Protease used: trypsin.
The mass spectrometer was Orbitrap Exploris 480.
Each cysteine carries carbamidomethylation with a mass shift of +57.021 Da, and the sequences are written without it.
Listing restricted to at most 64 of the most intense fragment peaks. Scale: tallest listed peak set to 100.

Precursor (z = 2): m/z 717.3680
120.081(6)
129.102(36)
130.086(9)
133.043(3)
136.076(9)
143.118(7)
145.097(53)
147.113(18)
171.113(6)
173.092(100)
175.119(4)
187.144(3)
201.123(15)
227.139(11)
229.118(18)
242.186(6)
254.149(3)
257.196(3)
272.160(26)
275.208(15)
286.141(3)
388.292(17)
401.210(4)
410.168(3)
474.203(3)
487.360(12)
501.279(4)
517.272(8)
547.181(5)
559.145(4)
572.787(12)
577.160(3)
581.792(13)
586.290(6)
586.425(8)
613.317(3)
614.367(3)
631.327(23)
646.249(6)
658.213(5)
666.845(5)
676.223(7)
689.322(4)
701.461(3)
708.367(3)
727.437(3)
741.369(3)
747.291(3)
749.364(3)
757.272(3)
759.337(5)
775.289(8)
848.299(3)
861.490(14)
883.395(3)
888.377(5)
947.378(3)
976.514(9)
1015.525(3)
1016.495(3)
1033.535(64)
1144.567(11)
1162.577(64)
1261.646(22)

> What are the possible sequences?
TAVEGDCDVVLKK (99%)

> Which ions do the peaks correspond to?
129.102 y1-H2O; 130.086 y1-NH3; 133.043 immonium C(cam); 143.118 int(AV-CO); 145.097 a2; 147.113 y1; 171.113 int(AV); 173.092 b2; 201.123 int(VE-CO); 229.118 int(VE); 242.186 int(LK); 254.149 b3-H2O; 257.196 y2-H2O; 272.160 b3; 275.208 y2; 286.141 int(VEG); 388.292 y3; 474.203 int(CDVV); 487.360 y4; 517.272 y9(2+); 572.787 y10-H2O(2+); 581.792 y10(2+); 586.425 y5; 631.327 y11(2+); 666.845 y12(2+); 701.461 y6; 708.367 p-H2O(2+); 861.490 y7; 947.378 b9; 976.514 y8; 1015.525 y9-H2O; 1033.535 y9; 1144.567 y10-H2O; 1162.577 y10; 1261.646 y11

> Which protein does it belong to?
Cystatin fetuin-A-type domain-containing protein (A0A8C4HHJ3), residues 96 to 108; the same sequence is also encoded elsewhere (other genes: 1).

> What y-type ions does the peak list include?
y1, y2, y3, y4, y5, y6, y7, y8, y9, y10, y11 and y12.

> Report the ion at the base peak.
At m/z 173.092 the ion is b2, which denotes the first 2 residues (TA), charge 1+.